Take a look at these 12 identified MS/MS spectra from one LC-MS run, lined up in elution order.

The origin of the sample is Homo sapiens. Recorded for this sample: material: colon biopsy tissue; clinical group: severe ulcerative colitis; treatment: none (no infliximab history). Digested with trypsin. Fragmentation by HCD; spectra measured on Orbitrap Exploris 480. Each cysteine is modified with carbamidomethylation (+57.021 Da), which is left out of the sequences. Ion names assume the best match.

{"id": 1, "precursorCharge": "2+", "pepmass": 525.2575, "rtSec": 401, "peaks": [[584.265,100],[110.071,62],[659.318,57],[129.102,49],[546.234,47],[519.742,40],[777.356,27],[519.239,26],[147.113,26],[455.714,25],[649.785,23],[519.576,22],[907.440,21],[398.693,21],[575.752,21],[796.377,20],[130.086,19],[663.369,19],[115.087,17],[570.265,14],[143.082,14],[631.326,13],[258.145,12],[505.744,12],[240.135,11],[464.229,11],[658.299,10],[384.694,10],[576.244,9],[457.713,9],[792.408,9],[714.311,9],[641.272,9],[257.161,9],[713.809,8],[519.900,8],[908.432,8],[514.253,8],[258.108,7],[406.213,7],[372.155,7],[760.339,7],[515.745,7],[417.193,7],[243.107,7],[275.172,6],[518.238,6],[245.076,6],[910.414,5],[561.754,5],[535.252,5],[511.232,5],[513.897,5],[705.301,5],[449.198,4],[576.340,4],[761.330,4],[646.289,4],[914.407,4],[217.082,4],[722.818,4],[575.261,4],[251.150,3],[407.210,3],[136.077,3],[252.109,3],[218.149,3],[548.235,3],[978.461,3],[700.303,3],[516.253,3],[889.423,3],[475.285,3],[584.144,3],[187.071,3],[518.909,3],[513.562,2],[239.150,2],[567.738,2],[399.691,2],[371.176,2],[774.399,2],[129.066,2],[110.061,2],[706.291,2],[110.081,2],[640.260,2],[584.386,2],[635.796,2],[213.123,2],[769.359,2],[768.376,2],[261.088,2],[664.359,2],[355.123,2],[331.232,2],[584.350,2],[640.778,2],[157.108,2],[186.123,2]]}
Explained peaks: 147.113: y1 +K; 218.149: y2 +A; 331.232: y3 +I; 475.285: y5 +GS; 576.340: y6 +T; 663.369: y7 +S; 792.408: y8 +E; 907.440: y9 +D; 978.461: y10 +A; 143.082: b2 +AA; 258.108: b3 +D; 129.102: y1-H2O; 130.086: y1-NH3; 774.399: y8-H2O; 889.423: y9-H2O; 115.087: a2; 516.253: precursor-H2O(2+)
What it could be:
* AADESTGSIAK - high
Modified residues: none; Neutral mass: 1048.500 Da; Residues the ladder does not order: G7-S8

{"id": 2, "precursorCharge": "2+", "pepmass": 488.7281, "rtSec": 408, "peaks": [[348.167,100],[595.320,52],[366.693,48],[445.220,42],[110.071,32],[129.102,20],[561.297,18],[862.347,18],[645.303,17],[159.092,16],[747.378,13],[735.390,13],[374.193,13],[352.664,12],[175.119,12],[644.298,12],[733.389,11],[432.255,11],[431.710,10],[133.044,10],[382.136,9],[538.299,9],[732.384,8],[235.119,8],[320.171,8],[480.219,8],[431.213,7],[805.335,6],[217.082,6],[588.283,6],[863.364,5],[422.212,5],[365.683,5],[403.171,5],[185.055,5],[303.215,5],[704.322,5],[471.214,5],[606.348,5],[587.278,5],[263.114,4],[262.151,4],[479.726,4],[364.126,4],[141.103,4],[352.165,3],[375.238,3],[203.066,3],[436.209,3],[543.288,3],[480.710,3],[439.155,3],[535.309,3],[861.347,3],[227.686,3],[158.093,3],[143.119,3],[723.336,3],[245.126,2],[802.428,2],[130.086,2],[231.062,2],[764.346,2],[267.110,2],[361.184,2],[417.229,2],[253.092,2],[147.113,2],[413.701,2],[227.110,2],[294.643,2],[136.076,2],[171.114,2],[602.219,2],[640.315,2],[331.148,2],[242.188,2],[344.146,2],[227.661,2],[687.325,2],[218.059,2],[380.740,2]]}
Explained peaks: 175.119: y1 +R; 262.151: y2 +S; 375.238: y3 +I; 538.299: y4 +Y; 595.320: y5 +G; 732.384: y6 +H; 366.693: y6(2+); 431.213: y7(2+) +E; 382.136: b3 +DEH; 439.155: b4 +G; 602.219: b5 +Y; 158.093: y1-NH3; 245.126: y2-NH3; 422.212: y7-H2O(2+); 364.126: b3-H2O; 217.082: a2; 479.726: precursor-H2O(2+); 480.219: precursor-NH3(2+); 110.071: imm(H); 136.076: imm(Y)
What it could be:
* DEHGYISR - very high
Modified residues: none; Neutral mass: 975.442 Da; Residues the ladder does not order: none

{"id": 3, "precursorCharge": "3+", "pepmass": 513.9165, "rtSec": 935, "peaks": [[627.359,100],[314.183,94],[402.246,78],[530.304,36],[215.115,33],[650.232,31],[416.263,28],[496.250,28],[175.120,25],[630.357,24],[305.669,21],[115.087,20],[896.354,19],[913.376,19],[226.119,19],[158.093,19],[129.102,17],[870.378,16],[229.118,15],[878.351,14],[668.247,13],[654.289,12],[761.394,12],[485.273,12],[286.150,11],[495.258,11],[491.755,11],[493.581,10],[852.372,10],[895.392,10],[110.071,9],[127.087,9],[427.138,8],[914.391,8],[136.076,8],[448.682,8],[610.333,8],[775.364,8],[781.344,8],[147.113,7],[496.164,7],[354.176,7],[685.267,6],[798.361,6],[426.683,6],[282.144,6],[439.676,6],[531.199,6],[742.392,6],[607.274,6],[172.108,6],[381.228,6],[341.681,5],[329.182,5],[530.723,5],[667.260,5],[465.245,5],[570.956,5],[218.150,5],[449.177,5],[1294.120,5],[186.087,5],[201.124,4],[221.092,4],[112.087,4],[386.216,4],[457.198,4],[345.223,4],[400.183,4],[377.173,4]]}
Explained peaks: 175.120: y1 +R; 345.223: y3 +AV; 402.246: y4 +G; 530.304: y5 +Q; 627.359: y6 +P; 314.183: y6(2+); 742.392: y7 +D; 427.138: b3 +ECH; 685.267: b5 +SK[+43.0058]; 798.361: b6 +L; 913.376: b7 +D; 457.198: b7(2+); 158.093: y1-NH3; 610.333: y6-NH3; 305.669: y6-NH3(2+); 496.164: b4-H2O; 667.260: b5-H2O; 668.247: b5-NH3; 781.344: b6-NH3; 896.354: b7-NH3; 448.682: b7-NH3(2+); 186.087: int QG; 201.124: int LD-CO; 226.119: int PQ; 229.118: int LD; 354.176: int PQGA; 110.071: imm(H); 112.087: imm(R-NH3)
What it could be:
* ECHSK[+43.0058]LDPQGAVR - high
Modified residues: carbamylation on K5; Neutral mass: 1538.728 Da; Residues the ladder does not order: E1-H3, S4-K5, A11-V12

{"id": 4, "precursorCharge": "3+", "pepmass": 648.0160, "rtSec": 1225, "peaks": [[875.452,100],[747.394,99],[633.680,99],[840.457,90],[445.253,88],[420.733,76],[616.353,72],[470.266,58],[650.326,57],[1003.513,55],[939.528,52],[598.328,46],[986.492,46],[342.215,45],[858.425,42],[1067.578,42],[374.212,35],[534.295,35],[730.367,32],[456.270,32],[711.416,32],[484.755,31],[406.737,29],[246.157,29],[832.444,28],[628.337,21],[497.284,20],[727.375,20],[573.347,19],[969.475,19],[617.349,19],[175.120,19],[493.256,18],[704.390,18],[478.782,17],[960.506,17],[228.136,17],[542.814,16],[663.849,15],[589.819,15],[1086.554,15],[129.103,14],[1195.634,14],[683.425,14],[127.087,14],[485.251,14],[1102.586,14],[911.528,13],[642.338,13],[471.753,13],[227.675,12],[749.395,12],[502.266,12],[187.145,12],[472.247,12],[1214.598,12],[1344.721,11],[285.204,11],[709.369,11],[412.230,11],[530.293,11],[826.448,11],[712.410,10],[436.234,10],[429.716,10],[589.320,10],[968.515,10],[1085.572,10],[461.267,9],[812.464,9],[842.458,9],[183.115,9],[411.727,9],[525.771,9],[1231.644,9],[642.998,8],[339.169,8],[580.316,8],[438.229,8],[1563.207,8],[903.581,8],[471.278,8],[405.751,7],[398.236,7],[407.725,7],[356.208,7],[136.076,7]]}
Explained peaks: 175.120: y1 +R; 246.157: y2 +A; 374.212: y3 +Q; 445.253: y4 +A; 616.353: y5 +K[+43.0058]; 747.394: y6 +M; 875.452: y7 +Q; 438.229: y7(2+); 1003.513: y8 +Q; 502.266: y8(2+); 1102.586: y9 +V; 1231.644: y10 +E; 1344.721: y11 +I; 285.204: b2 +RK; 497.284: b4 +PD; 598.328: b5 +T; 711.416: b6 +I; 356.208: b6(2+); 840.457: b7 +E; 420.733: b7(2+); 939.528: b8 +V; 470.266: b8(2+); 1067.578: b9 +Q; 534.295: b9(2+); 1195.634: b10 +Q; 663.849: b11(2+) +M; 749.395: b12(2+) +K[+43.0058]; 730.367: y6-NH3; 858.425: y7-NH3; 429.716: y7-NH3(2+); 986.492: y8-NH3; 1085.572: y9-NH3; 1214.598: y10-NH3; 183.115: b3-NH3(2+); 580.316: b5-H2O; 411.727: b7-H2O(2+); 461.267: b8-H2O(2+); 589.320: b10-H2O(2+); 589.819: b10-NH3(2+); 683.425: a6; 812.464: a7; 911.528: a8; 642.338: precursor-NH3(3+); 228.136: int VQ
What it could be:
* RKPDTIEVQQMK[+43.0058]AQAR - high
Modified residues: carbamylation on K12; Neutral mass: 1941.026 Da; Residues the ladder does not order: R1-K2, P3-D4

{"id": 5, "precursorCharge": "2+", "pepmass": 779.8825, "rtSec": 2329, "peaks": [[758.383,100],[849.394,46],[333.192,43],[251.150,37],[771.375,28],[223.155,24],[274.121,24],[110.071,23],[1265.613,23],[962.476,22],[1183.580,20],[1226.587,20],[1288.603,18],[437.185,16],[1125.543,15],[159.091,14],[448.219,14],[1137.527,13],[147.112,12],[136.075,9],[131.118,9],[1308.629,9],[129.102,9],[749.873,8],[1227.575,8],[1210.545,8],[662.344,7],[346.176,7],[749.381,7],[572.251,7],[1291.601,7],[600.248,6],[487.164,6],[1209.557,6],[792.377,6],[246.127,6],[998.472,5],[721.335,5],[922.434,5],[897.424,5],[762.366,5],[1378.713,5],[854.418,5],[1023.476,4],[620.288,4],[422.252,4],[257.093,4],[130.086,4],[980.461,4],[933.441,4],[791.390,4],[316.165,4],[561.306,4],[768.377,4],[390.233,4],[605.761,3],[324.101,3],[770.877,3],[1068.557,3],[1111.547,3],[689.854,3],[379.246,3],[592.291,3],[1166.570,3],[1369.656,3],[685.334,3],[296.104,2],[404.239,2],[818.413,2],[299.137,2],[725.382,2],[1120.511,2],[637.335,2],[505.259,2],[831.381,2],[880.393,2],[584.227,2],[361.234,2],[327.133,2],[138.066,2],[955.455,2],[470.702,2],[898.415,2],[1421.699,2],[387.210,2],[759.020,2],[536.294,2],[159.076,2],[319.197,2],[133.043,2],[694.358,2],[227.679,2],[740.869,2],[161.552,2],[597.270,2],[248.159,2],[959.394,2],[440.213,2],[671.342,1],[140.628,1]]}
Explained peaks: 147.112: y1 +K; 333.192: y2 +W; 448.219: y3 +D; 561.306: y4 +I; 662.344: y5 +T; 791.390: y6 +E; 922.434: y7 +M; 1023.476: y8 +T; 1137.527: y9 +N; 1308.629: y10 +K[+43.0058]; 1421.699: y11 +L; 251.150: b2 +HL; 422.252: b3 +K[+43.0058]; 536.294: b4 +N; 637.335: b5 +T; 768.377: b6 +M; 897.424: b7 +E; 998.472: b8 +T; 1111.547: b9 +I; 1226.587: b10 +D; 129.102: y1-H2O; 130.086: y1-NH3; 316.165: y2-NH3; 1120.511: y9-NH3; 1291.601: y10-NH3; 404.239: b3-H2O; 880.393: b7-NH3; 440.213: b7-H2O(2+); 980.461: b8-H2O; 1209.557: b10-NH3; 223.155: a2; 770.877: precursor-H2O(2+); 771.375: precursor-NH3(2+); 110.071: imm(H); 159.091: imm(W)
What it could be:
* HLK[+43.0058]NTMETIDWK - high
Modified residues: carbamylation on K3; Neutral mass: 1557.750 Da; Residues the ladder does not order: none

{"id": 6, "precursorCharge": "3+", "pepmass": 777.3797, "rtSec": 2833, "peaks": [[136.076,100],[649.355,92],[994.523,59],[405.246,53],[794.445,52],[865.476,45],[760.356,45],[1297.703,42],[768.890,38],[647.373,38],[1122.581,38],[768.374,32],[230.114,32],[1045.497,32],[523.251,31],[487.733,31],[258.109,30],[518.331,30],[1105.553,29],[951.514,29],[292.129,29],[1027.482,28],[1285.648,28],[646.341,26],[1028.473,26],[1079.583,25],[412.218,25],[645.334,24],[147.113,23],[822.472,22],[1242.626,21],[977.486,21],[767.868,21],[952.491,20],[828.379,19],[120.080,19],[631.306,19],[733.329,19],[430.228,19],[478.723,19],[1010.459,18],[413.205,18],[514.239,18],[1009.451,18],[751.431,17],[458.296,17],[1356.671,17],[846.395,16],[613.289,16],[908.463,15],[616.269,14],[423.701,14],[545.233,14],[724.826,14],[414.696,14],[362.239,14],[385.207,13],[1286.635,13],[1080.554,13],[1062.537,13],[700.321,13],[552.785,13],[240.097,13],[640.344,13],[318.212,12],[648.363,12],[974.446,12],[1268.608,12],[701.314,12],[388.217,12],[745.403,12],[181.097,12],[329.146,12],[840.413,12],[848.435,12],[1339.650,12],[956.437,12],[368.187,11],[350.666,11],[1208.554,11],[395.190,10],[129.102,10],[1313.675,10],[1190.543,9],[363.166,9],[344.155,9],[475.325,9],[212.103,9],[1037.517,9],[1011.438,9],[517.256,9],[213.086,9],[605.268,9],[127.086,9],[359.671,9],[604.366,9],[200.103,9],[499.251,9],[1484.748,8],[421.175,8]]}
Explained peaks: 147.113: y1 +K; 318.212: y2 +K[+43.0058]; 405.246: y3 +S; 518.331: y4 +I; 647.373: y5 +E; 794.445: y6 +F; 865.476: y7 +A; 994.523: y8 +E; 1122.581: y9 +Q; 1285.648: y10 +Y; 1356.671: y11 +A; 1484.748: y12 +Q; 230.114: b2 +QT; 430.228: b4 +TV; 517.256: b5 +S; 631.306: b6 +N; 846.395: b8 +SQ; 974.446: b9 +Q; 1045.497: b10 +A; 1208.554: b11 +Y; 129.102: y1-H2O; 388.217: y3-NH3; 977.486: y8-NH3; 1105.553: y9-NH3; 552.785: y9-H2O(2+); 1268.608: y10-NH3; 1339.650: y11-NH3; 212.103: b2-H2O; 213.086: b2-NH3; 412.218: b4-H2O; 413.205: b4-NH3; 499.251: b5-H2O; 613.289: b6-H2O; 700.321: b7-H2O; 701.314: b7-NH3; 828.379: b8-H2O; 956.437: b9-H2O; 1027.482: b10-H2O; 1028.473: b10-NH3; 1190.543: b11-H2O; 200.103: int QA; 240.097: int QE-H2O; 258.109: int QE; 292.129: int YQ; 329.146: int QEA; 344.155: int SQQ; 363.166: int QAY; 421.175: int YQE; 120.080: imm(F); 136.076: imm(Y)
What it could be:
* QTTVSNSQQAYQEAFEISK[+43.0058]K - high
Modified residues: carbamylation on K19; Neutral mass: 2329.117 Da; Residues the ladder does not order: Q1-T2, T3-V4, S7-Q8

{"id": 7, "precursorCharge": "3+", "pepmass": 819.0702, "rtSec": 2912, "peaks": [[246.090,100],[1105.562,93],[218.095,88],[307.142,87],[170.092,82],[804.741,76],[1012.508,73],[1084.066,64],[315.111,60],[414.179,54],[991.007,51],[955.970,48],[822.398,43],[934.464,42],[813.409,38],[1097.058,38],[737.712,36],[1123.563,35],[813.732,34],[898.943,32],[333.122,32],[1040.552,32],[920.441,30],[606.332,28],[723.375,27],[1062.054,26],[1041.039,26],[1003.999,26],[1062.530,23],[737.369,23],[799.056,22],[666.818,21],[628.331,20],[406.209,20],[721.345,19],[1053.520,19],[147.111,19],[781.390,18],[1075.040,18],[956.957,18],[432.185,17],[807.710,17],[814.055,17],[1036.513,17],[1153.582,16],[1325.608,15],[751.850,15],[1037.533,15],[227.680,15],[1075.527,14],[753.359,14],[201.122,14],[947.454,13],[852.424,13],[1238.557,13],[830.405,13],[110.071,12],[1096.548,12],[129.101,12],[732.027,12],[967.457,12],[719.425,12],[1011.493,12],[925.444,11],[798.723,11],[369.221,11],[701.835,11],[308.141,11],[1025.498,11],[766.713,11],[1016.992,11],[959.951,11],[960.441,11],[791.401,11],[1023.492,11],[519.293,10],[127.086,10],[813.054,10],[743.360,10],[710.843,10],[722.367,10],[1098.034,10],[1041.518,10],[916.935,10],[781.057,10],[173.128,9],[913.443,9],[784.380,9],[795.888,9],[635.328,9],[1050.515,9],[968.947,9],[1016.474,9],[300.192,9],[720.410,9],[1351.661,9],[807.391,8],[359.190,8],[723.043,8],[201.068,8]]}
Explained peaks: 147.111: y1 +K; 307.142: y2 +C; 406.209: y3 +V; 519.293: y4 +L; 606.332: y5 +S; 721.345: y6 +D; 822.398: y7 +T; 1036.513: y9 +TL; 1123.563: y10 +S; 1351.661: y12 +GK[+43.0058]; 920.441: y16(2+); 955.970: y17(2+) +A; 1012.508: y18(2+) +I; 1062.054: y19(2+) +V; 1105.562: y20(2+) +S; 737.369: y20(3+); 781.057: y21(3+) +M; 246.090: b2 +NM; 333.122: b3 +S; 432.185: b4 +V; 753.359: b7 +IAH; 852.424: b8 +V; 967.457: b9 +D; 666.818: b12(2+) +HGK[+43.0058]; 925.444: b17(2+); 968.947: b18(2+) +S; 1025.498: b19(2+) +L; 1075.040: b20(2+) +V; 129.101: y1-H2O; 947.454: y17-NH3(2+); 1003.999: y18-NH3(2+); 1053.520: y19-NH3(2+); 1096.548: y20-H2O(2+); 1097.058: y20-NH3(2+); 315.111: b3-H2O; 414.179: b4-H2O; 701.835: b13-NH3(2+); 751.850: b14-H2O(2+); 916.935: b17-NH3(2+); 959.951: b18-H2O(2+); 960.441: b18-NH3(2+); 1016.474: b19-H2O(2+); 1016.992: b19-NH3(2+); 218.095: a2; 813.054: precursor-H2O(3+); 813.409: precursor-NH3(3+); 173.128: int SL-CO; 201.122: int SL; 300.192: int SVI; 110.071: imm(H); 781.390: y21(3+)+i
What it could be:
* NMSVIAHVDHGK[+43.0058]STLTDSLVCK - high
Modified residues: carbamylation on K12; Neutral mass: 2454.189 Da; Residues the ladder does not order: G11-K12, T14-L15

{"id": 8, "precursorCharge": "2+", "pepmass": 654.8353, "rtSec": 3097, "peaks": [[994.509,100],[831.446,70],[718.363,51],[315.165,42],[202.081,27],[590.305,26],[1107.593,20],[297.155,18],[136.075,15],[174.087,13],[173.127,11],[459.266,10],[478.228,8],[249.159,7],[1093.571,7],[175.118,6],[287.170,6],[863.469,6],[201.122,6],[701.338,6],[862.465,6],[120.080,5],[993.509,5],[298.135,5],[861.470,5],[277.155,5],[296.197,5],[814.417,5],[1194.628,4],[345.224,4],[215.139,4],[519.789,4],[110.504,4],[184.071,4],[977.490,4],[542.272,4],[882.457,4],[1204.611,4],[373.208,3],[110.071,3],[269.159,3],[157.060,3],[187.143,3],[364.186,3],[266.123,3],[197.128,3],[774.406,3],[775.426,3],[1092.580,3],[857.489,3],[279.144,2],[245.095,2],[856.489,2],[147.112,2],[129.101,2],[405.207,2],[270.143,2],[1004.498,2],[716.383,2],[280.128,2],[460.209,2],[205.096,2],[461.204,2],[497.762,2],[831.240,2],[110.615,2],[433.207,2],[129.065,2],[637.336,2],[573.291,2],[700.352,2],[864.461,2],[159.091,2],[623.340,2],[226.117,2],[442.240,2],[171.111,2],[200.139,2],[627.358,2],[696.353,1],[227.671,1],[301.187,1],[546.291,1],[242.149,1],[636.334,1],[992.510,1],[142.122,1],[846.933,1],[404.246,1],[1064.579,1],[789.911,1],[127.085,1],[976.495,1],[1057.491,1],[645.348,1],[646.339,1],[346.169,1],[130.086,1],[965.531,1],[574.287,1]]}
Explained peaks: 147.112: y1 +K; 590.305: y5; 718.363: y6 +Q; 831.446: y7 +L; 994.509: y8 +Y; 497.762: y8(2+); 1107.593: y9 +L; 1194.628: y10 +S; 202.081: b2 +NS; 315.165: b3 +L; 478.228: b4 +Y; 129.101: y1-H2O; 130.086: y1-NH3; 700.352: y6-H2O; 701.338: y6-NH3; 814.417: y7-NH3; 976.495: y8-H2O; 977.490: y8-NH3; 184.071: b2-H2O; 297.155: b3-H2O; 298.135: b3-NH3; 461.204: b4-NH3; 574.287: b5-NH3; 174.087: a2; 287.170: a3; 277.155: int LY; 136.075: imm(Y)
What it could be:
* NSLYLQM[+15.9949]NS[-18.0106]LK - high
Modified residues: oxidation on M7 and dehydration on S9; Neutral mass: 1307.656 Da; Residues the ladder does not order: M7-L10

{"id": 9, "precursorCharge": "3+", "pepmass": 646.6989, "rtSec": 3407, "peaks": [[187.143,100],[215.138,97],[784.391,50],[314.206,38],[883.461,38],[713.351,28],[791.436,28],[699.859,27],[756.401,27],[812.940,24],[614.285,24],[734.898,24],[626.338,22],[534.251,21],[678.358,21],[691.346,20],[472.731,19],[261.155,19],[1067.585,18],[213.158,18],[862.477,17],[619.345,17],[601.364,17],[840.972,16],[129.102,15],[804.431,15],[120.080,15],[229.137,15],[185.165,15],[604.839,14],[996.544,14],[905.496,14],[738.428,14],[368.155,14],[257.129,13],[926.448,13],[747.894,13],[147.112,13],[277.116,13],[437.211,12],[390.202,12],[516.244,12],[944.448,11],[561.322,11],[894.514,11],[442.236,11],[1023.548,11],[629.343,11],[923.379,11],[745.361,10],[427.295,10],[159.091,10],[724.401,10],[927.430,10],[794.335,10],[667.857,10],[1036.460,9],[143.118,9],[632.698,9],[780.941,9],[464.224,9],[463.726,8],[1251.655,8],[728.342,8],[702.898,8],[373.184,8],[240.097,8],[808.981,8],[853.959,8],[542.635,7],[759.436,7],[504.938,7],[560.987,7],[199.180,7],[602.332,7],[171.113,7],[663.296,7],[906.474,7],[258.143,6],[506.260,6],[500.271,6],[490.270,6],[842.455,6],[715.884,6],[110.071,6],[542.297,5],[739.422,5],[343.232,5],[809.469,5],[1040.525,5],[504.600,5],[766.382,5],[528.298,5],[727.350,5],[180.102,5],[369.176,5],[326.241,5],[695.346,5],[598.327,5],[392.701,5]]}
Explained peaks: 147.112: y1 +K; 261.155: y2 +N; 601.364: y6; 738.428: y7 +H; 894.514: y9 +GV; 1023.548: y10 +E; 626.338: y12(2+) +GK[+43.0058]; 699.859: y13(2+) +M[+15.9949]; 756.401: y14(2+) +L; 812.940: y15(2+) +L; 862.477: y16(2+) +V; 215.138: b2 +TL; 314.206: b3 +V; 129.102: y1-H2O; 667.857: y13-CH4SO(2+); 691.346: y13-NH3(2+); 724.401: y14-CH4SO(2+); 747.894: y14-NH3(2+); 780.941: y15-CH4SO(2+); 804.431: y15-NH3(2+); 853.959: y16-NH3(2+); 542.297: b10-H2O(2+); 187.143: a2; 326.241: int LVL; 110.071: imm(H)
What it could be:
* TLVLLM[+15.9949]GK[+43.0058]EGVHGGLINK - high
Modified residues: oxidation on M6 and carbamylation on K8; Neutral mass: 1937.075 Da; Residues the ladder does not order: T1-L2, G7-K8, G10-V11, G13-I16

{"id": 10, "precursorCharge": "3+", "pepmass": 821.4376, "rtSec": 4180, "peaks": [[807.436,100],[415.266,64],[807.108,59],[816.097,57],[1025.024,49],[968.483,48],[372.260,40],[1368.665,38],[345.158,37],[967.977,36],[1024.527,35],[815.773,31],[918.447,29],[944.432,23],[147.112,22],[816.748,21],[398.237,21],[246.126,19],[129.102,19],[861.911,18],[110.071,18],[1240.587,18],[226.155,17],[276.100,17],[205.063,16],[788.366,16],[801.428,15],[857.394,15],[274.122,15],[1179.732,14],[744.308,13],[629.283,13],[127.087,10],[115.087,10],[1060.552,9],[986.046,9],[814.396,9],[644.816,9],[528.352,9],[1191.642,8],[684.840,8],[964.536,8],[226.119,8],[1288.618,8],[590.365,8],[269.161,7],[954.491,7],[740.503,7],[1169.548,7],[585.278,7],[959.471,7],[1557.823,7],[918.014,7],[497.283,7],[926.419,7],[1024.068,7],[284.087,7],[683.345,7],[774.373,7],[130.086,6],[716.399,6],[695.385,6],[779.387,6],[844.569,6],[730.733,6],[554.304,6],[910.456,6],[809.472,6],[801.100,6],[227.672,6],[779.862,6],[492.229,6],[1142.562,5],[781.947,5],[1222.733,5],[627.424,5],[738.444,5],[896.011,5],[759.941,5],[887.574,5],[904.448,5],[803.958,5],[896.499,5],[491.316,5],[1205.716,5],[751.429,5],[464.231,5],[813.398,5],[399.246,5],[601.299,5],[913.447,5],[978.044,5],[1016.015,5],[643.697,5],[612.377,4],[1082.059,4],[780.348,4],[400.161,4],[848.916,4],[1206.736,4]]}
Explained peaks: 147.112: y1 +K; 415.266: y3 +PK[+43.0058]; 528.352: y4 +I; 627.424: y5 +V; 740.503: y6 +L; 887.574: y7 +F; 1222.733: y10 +PTH; 759.941: y13(2+) +PQA; 986.046: y17(2+); 274.122: b2 +CL; 345.158: b3 +A; 492.229: b4 +F; 629.283: b5 +H; 744.308: b6 +D; 857.394: b7 +I; 944.432: b8 +S; 1169.548: b10 +PQ; 585.278: b10(2+); 1240.587: b11 +A; 788.366: b14(2+) +PTH; 861.911: b15(2+) +F; 918.447: b16(2+) +L; 967.977: b17(2+) +V; 1024.527: b18(2+) +I; 129.102: y1-H2O; 130.086: y1-NH3; 398.237: y3-NH3; 1205.716: y10-NH3; 751.429: y13-NH3(2+); 926.419: b8-H2O; 779.862: b14-NH3(2+); 959.471: b17-NH3(2+); 1016.015: b18-NH3(2+); 246.126: a2; 464.231: a4; 815.773: precursor-NH3(3+); 400.161: int FHD; 695.385: int PTHFLV; 110.071: imm(H); 968.483: b17(2+)+i; 1025.024: b18(2+)+i
What it could be:
* CLAFHDISPQAPTHFLVIPK[+43.0058]K - high
Modified residues: carbamylation on K20; Neutral mass: 2461.291 Da; Residues the ladder does not order: C1-L2, P9-Q10, P12-H14, P19-K20

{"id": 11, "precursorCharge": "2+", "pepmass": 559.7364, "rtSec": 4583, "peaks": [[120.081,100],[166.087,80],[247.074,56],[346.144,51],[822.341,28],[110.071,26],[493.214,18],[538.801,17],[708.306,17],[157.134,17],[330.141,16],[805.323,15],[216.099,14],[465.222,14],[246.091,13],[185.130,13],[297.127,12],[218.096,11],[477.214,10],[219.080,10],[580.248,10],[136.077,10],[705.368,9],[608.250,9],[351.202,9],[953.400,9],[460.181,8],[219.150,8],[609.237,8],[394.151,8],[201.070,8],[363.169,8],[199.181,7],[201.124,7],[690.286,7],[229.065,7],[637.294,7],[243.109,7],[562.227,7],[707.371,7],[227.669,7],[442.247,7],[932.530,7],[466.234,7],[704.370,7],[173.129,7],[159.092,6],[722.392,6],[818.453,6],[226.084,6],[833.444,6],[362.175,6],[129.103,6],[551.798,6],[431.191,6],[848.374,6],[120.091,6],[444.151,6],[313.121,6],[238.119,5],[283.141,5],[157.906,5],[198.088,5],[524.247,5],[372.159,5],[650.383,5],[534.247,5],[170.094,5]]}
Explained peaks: 166.087: y1 +F; 297.127: y2 +M; 247.074: b2 +MD; 346.144: b3 +V; 493.214: b4 +F; 580.248: b5 +S; 708.306: b6 +Q; 822.341: b7 +N; 953.400: b8 +M; 394.151: y3-NH3; 608.250: y5-H2O; 609.237: y5-NH3; 229.065: b2-H2O; 562.227: b5-H2O; 690.286: b6-H2O; 805.323: b7-NH3; 219.080: a2; 198.088: int SQ-H2O; 216.099: int SQ; 218.096: int NM-CO; 243.109: int QN; 246.091: int NM; 330.141: int SQN; 363.169: int FSQ; 477.214: int FSQN; 120.081: imm(F)
What it could be:
* MDVFSQNMF - very high
Modified residues: none; Neutral mass: 1117.458 Da; Residues the ladder does not order: M1-D2

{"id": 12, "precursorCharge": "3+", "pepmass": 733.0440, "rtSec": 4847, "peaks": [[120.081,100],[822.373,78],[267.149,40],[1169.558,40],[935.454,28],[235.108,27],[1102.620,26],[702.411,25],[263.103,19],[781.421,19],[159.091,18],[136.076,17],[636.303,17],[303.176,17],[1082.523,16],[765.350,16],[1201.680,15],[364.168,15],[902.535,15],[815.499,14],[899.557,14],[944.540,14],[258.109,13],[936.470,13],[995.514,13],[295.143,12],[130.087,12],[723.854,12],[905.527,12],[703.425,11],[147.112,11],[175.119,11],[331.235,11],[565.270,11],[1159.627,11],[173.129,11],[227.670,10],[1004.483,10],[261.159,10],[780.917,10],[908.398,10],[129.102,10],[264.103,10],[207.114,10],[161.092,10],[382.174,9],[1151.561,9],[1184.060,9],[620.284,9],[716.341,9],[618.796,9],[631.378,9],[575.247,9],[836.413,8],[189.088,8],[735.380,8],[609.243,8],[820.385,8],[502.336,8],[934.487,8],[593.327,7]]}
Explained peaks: 147.112: y1 +K; 331.235: y3 +AL; 502.336: y4 +K[+43.0058]; 631.378: y5 +E; 702.411: y6 +A; 815.499: y7 +I; 944.540: y8 +E; 1159.627: y10 +SQ; 189.088: b2 +ST; 820.385: b8; 129.102: y1-H2O; 130.087: y1-NH3; 575.247: b6-H2O; 161.092: a2; 258.109: int GEA; 120.081: imm(F)
What it could be:
* STGEAFVQFASQEIAEK[+43.0058]ALK - high
Modified residues: carbamylation on K17; Neutral mass: 2196.110 Da; Residues the ladder does not order: S1-T2, G3-Q8, F9-A10, S11-Q12, A18-L19